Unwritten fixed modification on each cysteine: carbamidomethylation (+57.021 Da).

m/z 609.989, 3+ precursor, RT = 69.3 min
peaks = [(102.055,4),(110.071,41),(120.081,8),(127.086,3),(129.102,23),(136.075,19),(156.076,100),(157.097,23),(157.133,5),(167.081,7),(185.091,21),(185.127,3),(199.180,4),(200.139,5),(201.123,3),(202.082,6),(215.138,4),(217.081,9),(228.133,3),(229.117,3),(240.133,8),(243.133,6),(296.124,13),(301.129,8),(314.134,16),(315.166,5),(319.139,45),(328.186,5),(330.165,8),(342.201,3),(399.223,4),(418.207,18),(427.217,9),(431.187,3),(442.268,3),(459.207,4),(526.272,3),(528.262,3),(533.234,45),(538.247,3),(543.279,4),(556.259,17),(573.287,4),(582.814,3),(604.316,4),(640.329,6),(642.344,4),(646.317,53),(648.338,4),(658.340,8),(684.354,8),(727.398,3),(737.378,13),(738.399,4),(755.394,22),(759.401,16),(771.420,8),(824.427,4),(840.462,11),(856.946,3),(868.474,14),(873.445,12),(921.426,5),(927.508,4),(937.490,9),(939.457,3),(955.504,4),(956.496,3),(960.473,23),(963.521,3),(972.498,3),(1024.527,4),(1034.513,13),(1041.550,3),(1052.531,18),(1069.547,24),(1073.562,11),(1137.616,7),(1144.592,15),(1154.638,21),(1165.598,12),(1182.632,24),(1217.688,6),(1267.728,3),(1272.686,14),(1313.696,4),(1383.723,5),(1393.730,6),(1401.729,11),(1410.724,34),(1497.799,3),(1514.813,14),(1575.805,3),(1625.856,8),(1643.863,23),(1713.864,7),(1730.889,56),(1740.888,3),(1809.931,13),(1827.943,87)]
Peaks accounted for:
- 156.08: y1 +H
- 319.14: y2 +Y
- 418.21: y3 +V
- 533.23: y4 +D
- 646.32: y5 +I
- 759.40: y6 +L
- 873.45: y7 +N
- 960.47: y8 +S
- 1073.56: y9 +L
- 1144.59: y10 +A
- 1272.69: y11 +K
- 1401.73: y12 +E
- 1514.81: y13 +L
- 1643.86: y14 +E
- 1730.89: y15 +S
- 185.09: b2 +PS
- 314.13: b3 +E
- 427.22: b4 +L
- 556.26: b5 +E
- 684.35: b6 +K
- 755.39: b7 +A
- 868.47: b8 +L
- 955.50: b9 +S
- 1069.55: b10 +N
- 1182.63: b11 +L
- 301.13: y2-H2O
- 1383.72: y12-H2O
- 1497.80: y13-NH3
- 1625.86: y14-H2O
- 1713.86: y15-NH3
- 856.95: y15-H2O 2+
- 167.08: b2-H2O
- 296.12: b3-H2O
- 538.25: b5-H2O
- 737.38: b7-H2O
- 937.49: b9-H2O
- 1052.53: b10-NH3
- 526.27: b10-H2O 2+
- 1165.60: b11-NH3
- 582.81: b11-H2O 2+
- 157.10: a2
- 399.22: a4
- 528.26: a5
- 727.40: a7
- 927.51: a9
- 1041.55: a10
- 1154.64: a11
- 604.32: p-NH3 3+
- 1827.94: p
- 157.13: int AL-CO
- 185.13: int AL
- 200.14: int KA
- 201.12: int LS
- 202.08: int SN
- 215.14: int EL-CO
- 217.08: int SE
- 228.13: int NL
- 229.12: int ID
- 243.13: int EL
- 315.17: int LSN
- 328.19: int IDV
- 330.17: int SEL
- 342.20: int LID
- 459.21: int SELE
- 102.06: immonium E
- 110.07: immonium H
- 136.08: immonium Y
Possible sequences: {"PSELEKALSNLIDVYH": "firm, 99%"}
Formula: C82H130N20O27
Intensity explained: 82%
Bonds covered: 15 of 15
Protein match: Protein S100-A8 (S100a8, P27005)
Order not shown by the fragments: none

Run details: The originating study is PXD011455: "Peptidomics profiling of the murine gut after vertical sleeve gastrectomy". The biological source of the sample is Mus musculus. Which protease was used? None; the peptides were measured undigested. Spectra were acquired on Q Exactive.